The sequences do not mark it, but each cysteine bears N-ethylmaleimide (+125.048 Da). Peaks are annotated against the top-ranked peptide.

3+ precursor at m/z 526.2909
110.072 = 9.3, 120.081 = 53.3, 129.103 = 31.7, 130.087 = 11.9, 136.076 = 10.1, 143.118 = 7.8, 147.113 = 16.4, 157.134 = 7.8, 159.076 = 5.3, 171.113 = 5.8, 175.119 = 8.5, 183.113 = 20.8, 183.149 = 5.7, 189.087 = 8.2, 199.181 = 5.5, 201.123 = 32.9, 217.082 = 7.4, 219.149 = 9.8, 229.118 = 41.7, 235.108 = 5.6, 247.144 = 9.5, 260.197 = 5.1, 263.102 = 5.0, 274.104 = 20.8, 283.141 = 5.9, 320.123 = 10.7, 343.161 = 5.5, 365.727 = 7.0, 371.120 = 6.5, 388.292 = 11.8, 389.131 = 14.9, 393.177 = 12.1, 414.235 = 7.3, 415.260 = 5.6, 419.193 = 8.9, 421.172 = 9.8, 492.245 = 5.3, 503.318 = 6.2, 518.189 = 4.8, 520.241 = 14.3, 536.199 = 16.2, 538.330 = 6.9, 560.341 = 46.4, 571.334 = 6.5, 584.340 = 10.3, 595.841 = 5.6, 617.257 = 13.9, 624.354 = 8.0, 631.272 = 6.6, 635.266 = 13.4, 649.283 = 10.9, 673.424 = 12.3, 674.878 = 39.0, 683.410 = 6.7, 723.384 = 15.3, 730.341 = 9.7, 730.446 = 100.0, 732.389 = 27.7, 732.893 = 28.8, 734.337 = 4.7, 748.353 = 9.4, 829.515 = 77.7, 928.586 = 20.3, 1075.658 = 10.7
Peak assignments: 147.11 -> y1 +K, 260.20 -> y2 +L, 388.29 -> y3 +K, 503.32 -> y4 +D, 560.34 -> y5 +G, 673.42 -> y6 +I, 730.45 -> y7 +G, 365.73 -> y7(2+), 829.52 -> y8 +V, 415.26 -> y8(2+), 928.59 -> y9 +V, 1075.66 -> y10 +F, 538.33 -> y10(2+), 595.84 -> y11(2+) +D, 624.35 -> y12(2+) +G, 674.88 -> y13(2+) +T, 732.39 -> y14(2+) +D, 229.12 -> b2 +ID, 649.28 -> b6, 748.35 -> b7 +V, 129.10 -> y1-H2O, 130.09 -> y1-NH3, 723.38 -> y14-H2O(2+), 631.27 -> b6-H2O, 730.34 -> b7-H2O, 201.12 -> a2, 143.12 -> int(GI-CO), 159.08 -> int(TG), 171.11 -> int(GI), 189.09 -> int(DT-CO), 217.08 -> int(DT), 219.15 -> int(FV-CO), 235.11 -> int(DF-CO), 247.14 -> int(FV), 263.10 -> int(DF), 274.10 -> int(DTG), 320.12 -> int(GDF), 343.16 -> int(GIGD), 389.13 -> int(DTGD), 414.24 -> int(IGDK), 419.19 -> int(GDFV), 421.17 -> int(TGDF), 120.08 -> F immonium, 732.89 -> y14(2+) iso1
Proposed sequence: IDTGDFVVGIGDKLK, probability 99%
PTMs: none | Molecular formula: C71H117N17O23 | Intensity explained: 81% | Cleavages seen: 14 of 14 | Source protein: Hat-trick, isoform D (htk, Q9VWP5) | Protein's organism: Drosophila melanogaster | Precursor neutral mass: 1575.851 Da

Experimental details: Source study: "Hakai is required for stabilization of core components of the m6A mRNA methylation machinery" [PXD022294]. The specimen is from Drosophila melanogaster. Experimental condition: strain: S2R+; material: cells; genotype: control knockdown (lacZ dsRNA). The digesting enzyme was trypsin. The measurements used Q Exactive Plus as the mass spectrometer and HCD for fragmentation.